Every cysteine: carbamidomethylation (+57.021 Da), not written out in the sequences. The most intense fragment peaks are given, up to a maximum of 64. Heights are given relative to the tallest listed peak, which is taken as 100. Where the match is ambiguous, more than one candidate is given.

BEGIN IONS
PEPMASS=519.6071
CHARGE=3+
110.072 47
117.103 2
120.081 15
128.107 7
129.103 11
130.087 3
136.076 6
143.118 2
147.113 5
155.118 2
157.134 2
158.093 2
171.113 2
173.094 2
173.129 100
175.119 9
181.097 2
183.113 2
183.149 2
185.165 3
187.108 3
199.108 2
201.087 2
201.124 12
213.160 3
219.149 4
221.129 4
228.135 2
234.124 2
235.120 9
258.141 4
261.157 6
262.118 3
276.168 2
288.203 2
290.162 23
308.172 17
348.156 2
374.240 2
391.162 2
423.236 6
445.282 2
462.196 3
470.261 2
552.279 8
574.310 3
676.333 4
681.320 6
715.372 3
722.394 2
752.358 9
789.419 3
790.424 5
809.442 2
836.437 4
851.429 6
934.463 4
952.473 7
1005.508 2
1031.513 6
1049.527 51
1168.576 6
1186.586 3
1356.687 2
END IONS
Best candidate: TVGIHPTVAEEFTR
Estimated confidence: 99%
Alternative assignments: none in contention
Modifications: none; Elemental formula: C69H109N19O22; Theoretical neutral mass: 1555.7995 Da; Explained intensity: 71%; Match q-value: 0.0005; Precursor neutral mass: 1555.799 Da
Peak labels: imm H (110.07) | imm F (120.08) | internal GI-CO (143.12) | y1-NH3+ (158.09) | internal GI (171.11) | a2+ (173.13) | y1+ (175.12) | internal PT-H2O (181.10) | b2-H2O+ (183.11) | internal PT (199.11) | internal AE (201.09) | b2+ (201.12) | internal HP (235.12) | y2+ (276.17) | internal GIH (308.17) | y3+ (423.24) | y4+ (552.28) | y5+ (681.32) | y6+ (752.36) | y7+ (851.43) | y8-H2O+ (934.46) | y8+ (952.47) | y9-H2O+ (1031.51) | y9+ (1049.53) | y10-H2O+ (1168.58) | y10+ (1186.59) | y12+ (1356.69)

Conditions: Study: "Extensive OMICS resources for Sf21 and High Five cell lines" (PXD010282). The study covers Spodoptera frugiperda and Trichoplusia ni. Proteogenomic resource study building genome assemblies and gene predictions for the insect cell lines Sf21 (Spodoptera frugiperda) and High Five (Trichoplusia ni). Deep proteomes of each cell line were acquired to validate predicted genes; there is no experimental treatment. Protease: trypsin. The software merged each recognised isotope cluster into one peak at charge 1.